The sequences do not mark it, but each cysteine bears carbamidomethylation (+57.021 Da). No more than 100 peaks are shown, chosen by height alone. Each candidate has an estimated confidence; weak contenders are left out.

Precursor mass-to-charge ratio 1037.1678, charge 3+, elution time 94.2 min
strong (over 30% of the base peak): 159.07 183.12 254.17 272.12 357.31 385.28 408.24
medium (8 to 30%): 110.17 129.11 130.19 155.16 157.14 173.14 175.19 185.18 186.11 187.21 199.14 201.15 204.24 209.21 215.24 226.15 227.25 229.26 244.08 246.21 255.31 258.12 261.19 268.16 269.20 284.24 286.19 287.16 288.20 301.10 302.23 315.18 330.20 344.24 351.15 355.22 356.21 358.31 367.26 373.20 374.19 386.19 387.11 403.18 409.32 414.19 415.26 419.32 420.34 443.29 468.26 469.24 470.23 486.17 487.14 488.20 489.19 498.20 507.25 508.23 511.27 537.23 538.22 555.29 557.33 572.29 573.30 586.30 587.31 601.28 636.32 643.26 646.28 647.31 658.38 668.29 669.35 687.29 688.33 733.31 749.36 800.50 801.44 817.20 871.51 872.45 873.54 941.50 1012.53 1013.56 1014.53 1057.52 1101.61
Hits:
1) LSAITDWSAENVHHAIQATADELEVGM[Oxidation]GK (prob. 0.90)
Modified residues: oxidation on M27 | Formula: C133H209N37O47S | Calculated monoisotopic mass: 3108.4822 Da | Backbone bonds with an ion: 12 of 28 | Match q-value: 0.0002 | Neutral mass: 3108.482 Da
Peak annotations: immonium H 110.17, y1-18 129.11, immonium W 159.07, a2 173.14, b2-18 183.12, b2 201.15, y2 204.24, b3-18 or y5^2 254.17, b3 272.12, y3 351.15, a4 357.31, b4-18 367.26, b4 385.28, b4 iso1 386.19, y4 408.24, y4 iso1 409.32, b5-18 468.26, y5 507.25, y5 iso1 508.23, b6 601.28, y6 636.32, y7 749.36, b15^2 817.20, b16^2 873.54

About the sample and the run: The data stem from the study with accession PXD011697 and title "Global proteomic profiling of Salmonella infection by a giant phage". The sample material stems from Salmonella phage SPN3US. Conditions of this sample: material: cells; medium: M9CA medium with glucose. Enzymatic digestion was performed using trypsin. Spectra from Orbitrap Fusion Lumos. Fragments were measured at unit resolution, so match them within 0.5 m/z.